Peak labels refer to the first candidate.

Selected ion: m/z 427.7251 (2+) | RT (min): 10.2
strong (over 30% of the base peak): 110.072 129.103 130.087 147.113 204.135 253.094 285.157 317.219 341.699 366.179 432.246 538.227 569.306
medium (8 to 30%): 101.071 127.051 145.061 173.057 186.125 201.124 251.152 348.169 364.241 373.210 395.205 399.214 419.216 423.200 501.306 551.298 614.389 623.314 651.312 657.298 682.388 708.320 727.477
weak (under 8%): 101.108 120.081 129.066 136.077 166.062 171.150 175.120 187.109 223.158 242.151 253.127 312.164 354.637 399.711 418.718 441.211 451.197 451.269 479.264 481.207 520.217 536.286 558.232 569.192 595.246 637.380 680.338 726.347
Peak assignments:
101.108  imm K
110.072  imm H
129.103  y1-H2O
130.087  y1-NH3
145.061  a2
147.113  y1
173.057  b2
186.125  y2-H2O
187.109  y2-NH3
204.135  y2
223.158  internal-IH-CO
251.152  internal-IH
253.094  internal-HD
285.157  y5²⁺
317.219  y3
341.699  y6²⁺
366.179  internal-DIH
395.205  a4
399.214  y7²⁺
418.718  p-H2O²⁺
423.200  b4
432.246  y4
479.264  internal-IHDI
481.207  internal-DIHD
520.217  b5-H2O
538.227  b5
551.298  y5-H2O
569.306  y5
623.314  a6
651.312  b6
682.388  y6
Sequence: GDIHDIGK (prob. 0.99)
PTMs: none; Monoisotopic mass: 853.4294 Da; Bond coverage: 7 of 7; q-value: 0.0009; Measured neutral mass: 853.436 Da

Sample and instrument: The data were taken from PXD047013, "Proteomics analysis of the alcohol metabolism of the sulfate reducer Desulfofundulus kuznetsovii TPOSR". Sample from Desulfofundulus sp. TPOSR. The sample: strain: TPOSR (DSM 110707); genome: GCF_011393055.1; material: cells; treatment: lactate (20 mM) as electron donor; time: mid-exponential phase. Digestion was done with trypsin. Mass spectrometer: Orbitrap Exploris 480. Fragmentation method: HCD.